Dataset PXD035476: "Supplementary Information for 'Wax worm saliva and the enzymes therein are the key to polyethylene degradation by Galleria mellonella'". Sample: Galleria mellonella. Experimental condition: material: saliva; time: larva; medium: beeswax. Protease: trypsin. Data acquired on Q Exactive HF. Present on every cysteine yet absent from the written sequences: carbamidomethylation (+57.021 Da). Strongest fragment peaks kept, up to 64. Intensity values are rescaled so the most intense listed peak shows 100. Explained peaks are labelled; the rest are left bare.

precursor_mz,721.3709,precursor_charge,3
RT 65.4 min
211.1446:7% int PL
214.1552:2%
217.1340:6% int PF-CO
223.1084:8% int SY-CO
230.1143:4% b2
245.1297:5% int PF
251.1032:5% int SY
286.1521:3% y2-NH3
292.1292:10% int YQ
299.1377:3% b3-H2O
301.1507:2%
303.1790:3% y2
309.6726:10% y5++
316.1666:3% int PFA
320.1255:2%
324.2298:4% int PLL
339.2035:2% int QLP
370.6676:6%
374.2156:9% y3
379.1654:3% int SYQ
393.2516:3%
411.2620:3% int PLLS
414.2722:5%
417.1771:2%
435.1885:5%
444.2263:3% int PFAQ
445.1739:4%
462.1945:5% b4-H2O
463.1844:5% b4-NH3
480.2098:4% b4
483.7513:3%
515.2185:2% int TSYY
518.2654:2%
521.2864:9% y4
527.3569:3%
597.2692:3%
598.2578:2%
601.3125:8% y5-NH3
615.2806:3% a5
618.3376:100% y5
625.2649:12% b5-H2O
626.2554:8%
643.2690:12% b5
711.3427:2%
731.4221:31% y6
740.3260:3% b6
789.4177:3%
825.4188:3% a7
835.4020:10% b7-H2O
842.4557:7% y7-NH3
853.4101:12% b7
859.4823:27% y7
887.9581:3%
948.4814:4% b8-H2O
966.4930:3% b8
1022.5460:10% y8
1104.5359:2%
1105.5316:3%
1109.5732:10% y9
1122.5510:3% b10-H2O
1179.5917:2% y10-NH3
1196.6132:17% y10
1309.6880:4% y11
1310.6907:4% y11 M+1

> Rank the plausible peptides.
#1 QTSYYPLLSSYQLPFAQR (very high, 99%)

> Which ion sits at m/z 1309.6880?
What appears at m/z 1309.6880 is y11, namely the last 11 residues (LSSYQLPFAQR), charge 1+.

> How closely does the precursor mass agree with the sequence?
We calculate m/z 721.3687, so the error is +3.0 ppm.

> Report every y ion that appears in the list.
y2, y3, y4, y5, y6, y7, y8, y9, y10 and y11.

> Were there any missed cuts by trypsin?
Missed cleavages: none.